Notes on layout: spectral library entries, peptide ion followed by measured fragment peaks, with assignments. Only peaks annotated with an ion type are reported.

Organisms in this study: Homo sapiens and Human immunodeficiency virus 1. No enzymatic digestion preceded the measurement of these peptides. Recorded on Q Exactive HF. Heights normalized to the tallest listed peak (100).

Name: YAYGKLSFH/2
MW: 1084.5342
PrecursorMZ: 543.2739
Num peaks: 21
84.081 100 K-17 immonium
86.097 75 L/I immonium
110.072 39 H immonium
120.081 14 F immonium
136.076 49 Y immonium
156.077 20 y1
207.113 33 a2
235.108 15 b2
303.145 4 y2
344.692 2 y6(2+)
349.187 2 internal YGK
390.177 5 y3
462.271 2 internal YGKL
503.261 6 y4
631.359 5 y5
688.377 14 y6
696.371 5 b6
851.441 38 y7
904.461 9 y8-18
922.478 14 y8
1085.538 9 parent
Confidence: almost certain, 99%

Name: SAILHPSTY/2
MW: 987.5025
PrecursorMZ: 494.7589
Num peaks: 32
74.060 9 T immonium
86.096 100 L/I immonium
110.071 20 H immonium
131.081 71 a2
136.075 32 Y immonium
159.076 37 b2
171.076 2 internal ST-18
182.081 39 y1
185.092 3 internal PS
189.087 2 internal ST
199.180 2 internal IL-28
223.155 2 internal LH-28
227.175 1 internal IL
235.118 9 internal HP
251.149 9 internal LH
265.117 8 y2-18
272.160 12 b3
283.128 14 y2
286.139 3 internal PST
364.233 26 internal ILH
385.243 2 b4
435.270 1 internal AILH
449.201 2 y4-18
467.212 25 y4
504.291 1 b5-18
522.302 8 b5
586.260 6 y5-18
604.271 4 y5
706.384 1 b7
717.354 10 y6
789.422 2 b8-18
830.438 13 y7
Confidence: almost certain, 99%

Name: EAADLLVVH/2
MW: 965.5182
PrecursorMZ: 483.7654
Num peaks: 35
72.081 18 V immonium
84.044 5 E-18 immonium
86.096 44 L/I immonium
102.055 7 a1
110.071 12 H immonium
156.076 100 y1
173.092 30 a2
183.076 21 b2-18
185.164 2 internal LV-28
187.071 16 internal AD
199.180 2 internal LL-28
201.086 16 b2
201.122 9 internal DL-28
213.159 4 internal LV
227.175 5 internal LL
229.118 5 internal DL
237.134 5 y2-18
254.113 13 b3-18
255.144 49 y2
258.108 2 internal AAD
272.123 2 b3
290.693 3 y5(2+)
300.154 5 internal ADL
312.227 2 internal LVV
326.242 5 internal LLV
342.201 6 internal DLL
354.212 41 y3
369.139 49 b4-18
413.238 3 internal ADLL
425.310 2 internal LLVV
441.269 6 internal DLLV
467.296 40 y4
580.379 17 y5
695.406 13 y6
766.445 6 y7
Confidence: almost certain, 99%